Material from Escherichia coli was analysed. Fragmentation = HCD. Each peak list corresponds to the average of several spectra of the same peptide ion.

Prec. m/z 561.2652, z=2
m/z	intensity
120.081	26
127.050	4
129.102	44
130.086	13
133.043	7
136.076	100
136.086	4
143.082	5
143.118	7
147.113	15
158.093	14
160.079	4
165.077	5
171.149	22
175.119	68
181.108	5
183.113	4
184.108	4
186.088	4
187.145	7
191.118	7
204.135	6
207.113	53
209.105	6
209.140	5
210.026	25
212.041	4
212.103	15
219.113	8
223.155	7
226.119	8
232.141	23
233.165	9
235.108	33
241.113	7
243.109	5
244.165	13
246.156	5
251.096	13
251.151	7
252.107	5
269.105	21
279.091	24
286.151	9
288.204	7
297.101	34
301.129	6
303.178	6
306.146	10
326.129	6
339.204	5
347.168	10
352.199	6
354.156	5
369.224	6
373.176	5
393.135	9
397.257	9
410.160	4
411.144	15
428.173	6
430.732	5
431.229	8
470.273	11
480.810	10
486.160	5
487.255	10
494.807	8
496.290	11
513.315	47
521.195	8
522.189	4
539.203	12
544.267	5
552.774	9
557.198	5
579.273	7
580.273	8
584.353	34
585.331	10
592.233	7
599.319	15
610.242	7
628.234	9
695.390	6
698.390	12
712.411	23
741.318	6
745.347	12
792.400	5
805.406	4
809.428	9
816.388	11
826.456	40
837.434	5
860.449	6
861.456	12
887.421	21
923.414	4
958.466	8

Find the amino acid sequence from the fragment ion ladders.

The precursor, m/z 561.2652 with charge state 2+, has neutral mass 1120.516 Da.

From a start of water plus a proton (19.018), the y ions read from the C-terminal end:
y1 147.113: +128.095 = K
y3 397.257: +250.144 = maybe H + L/I; order not shown
y5 585.331: +188.074 = maybe G + M, or S + T; order not shown
y? 745.347: +160.016 = maybe C + G; order not shown
y? 816.388: +71.041 = A
y? 887.421: +71.033 = A
y? 958.466: +71.045 = A
How far from the last y ion to MH+? 163.06 = Y

With a proton (1.007) as the starting point, the b ladder from the N-terminus reads:
b2 235.108: +234.101 = maybe A + Y, or F + S, or H + P; order not shown
b3 306.146: +71.038 = A

The steps fix YAAA[gap 160.016][gap 188.074][gap 250.144]K, where a mass stands for residues that they leave open.

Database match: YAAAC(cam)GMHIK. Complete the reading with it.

C(cam) weighs 160.031, for the gap of 160.016.
GM weighs 188.062, for the gap of 188.074.
HI weighs 250.143, for the gap of 250.144.
The whole peptide comes to 1120.516 Da, against 1120.516 measured.

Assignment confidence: 99%
Identified fragments: {"y1": 147.113, "y3": 397.257, "y5": 585.331, "y6": 745.347, "y6^2": 373.176, "y7": 816.388, "y8": 887.421, "y9": 958.466, "b2": 235.108, "b3": 306.146, "y1-H2O": 129.102, "y1-NH3": 130.086, "a2": 207.113, "GMH internal": 326.129, "C(cam)GMH internal": 486.160, "immonium C(cam)": 133.043, "immonium Y": 136.076}